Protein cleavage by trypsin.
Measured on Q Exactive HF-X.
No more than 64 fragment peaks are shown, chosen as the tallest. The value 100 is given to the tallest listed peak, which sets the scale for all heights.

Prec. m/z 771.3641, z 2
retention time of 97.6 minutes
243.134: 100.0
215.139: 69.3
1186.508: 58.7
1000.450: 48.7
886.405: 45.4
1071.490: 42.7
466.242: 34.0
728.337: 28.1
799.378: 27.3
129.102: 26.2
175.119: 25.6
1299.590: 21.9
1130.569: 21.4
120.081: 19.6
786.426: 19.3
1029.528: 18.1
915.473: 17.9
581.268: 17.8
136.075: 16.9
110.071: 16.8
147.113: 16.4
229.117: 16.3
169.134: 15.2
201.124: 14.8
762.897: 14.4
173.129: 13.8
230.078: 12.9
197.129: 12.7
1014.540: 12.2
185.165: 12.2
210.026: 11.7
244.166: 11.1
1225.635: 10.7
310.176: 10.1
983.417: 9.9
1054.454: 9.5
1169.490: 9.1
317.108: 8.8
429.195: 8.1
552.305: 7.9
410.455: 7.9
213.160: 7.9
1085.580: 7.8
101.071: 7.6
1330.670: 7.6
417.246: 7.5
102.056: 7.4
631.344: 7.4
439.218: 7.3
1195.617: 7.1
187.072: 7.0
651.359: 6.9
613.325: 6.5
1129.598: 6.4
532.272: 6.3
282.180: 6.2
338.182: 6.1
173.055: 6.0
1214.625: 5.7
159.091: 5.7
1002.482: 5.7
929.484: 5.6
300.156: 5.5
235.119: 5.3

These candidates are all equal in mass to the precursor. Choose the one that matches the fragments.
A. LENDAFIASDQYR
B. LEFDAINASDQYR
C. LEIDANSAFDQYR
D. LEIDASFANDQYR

C

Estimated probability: 99%
Fragment matches:
175.119 → y1
338.182 → y2
466.242 → y3
581.268 → y4
728.337 → y5
799.378 → y6
886.405 → y7
1000.450 → y8
1071.490 → y9
1186.508 → y10
1299.590 → y11
243.134 → b2
983.417 → y8-NH3
1054.454 → y9-NH3
1169.490 → y10-NH3
215.139 → a2
187.072 → int. DA
201.124 → int. ID-CO
229.117 → int. ID
300.156 → int. IDA
429.195 → int. EIDA
101.071 → imm Q
102.056 → imm E
120.081 → imm F
136.075 → imm Y